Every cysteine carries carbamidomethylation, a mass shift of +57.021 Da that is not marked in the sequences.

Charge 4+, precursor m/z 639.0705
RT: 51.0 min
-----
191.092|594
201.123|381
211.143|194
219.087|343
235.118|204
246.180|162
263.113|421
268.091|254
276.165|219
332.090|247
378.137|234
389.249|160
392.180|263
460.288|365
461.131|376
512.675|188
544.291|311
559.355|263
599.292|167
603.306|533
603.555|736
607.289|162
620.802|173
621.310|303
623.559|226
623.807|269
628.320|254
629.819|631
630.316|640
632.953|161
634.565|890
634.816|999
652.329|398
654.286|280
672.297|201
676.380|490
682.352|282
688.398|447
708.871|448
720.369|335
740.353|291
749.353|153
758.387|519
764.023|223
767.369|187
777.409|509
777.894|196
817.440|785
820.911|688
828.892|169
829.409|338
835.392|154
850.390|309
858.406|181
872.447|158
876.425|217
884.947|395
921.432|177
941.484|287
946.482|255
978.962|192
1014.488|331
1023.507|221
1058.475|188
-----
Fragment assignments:
201.12 int IS
246.18 y(2)
263.11 b(2)-18
378.14 b(3)-18
392.18 int DLY
544.29 y(9)^2
559.36 y(5)
603.31 y(20)^4
603.56 y(20)^4 isotope
634.57 precursor-18^4
634.82 precursor-17^4
652.33 y(11)^2
654.29 b(5)-18
672.30 b(5)
682.35 y(17)^3
688.40 y(6)
708.87 y(12)^2
758.39 y(19)^3
767.37 b(6)-18
777.41 y(13)^2
817.44 y(7)
820.91 y(14)^2
876.43 y(15)-17^2
884.95 y(15)^2
941.48 y(16)^2
1014.49 y(17)-17^2
Potential peptides:
- [+42.0106]-THDLYIQSHISENREEIEAVK, probability 85%
- another sequence or form, probability 15%
Monoisotopic mass: 2552.2507 Da | Mass error: +0.9 ppm | Source protein: Guanine deaminase (Gda, Q9R111) | Position in protein: 232-252

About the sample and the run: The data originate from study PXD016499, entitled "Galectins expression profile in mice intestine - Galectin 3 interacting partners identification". Biological source: Mus musculus. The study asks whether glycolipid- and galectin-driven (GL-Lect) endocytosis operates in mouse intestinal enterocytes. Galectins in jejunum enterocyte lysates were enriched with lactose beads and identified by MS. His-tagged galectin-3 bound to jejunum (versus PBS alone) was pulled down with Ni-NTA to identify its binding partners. Sample details: strain: C57BL/6; material: jejunum enterocytes. Peptides were produced with trypsin as the protease. Fragmentation: HCD.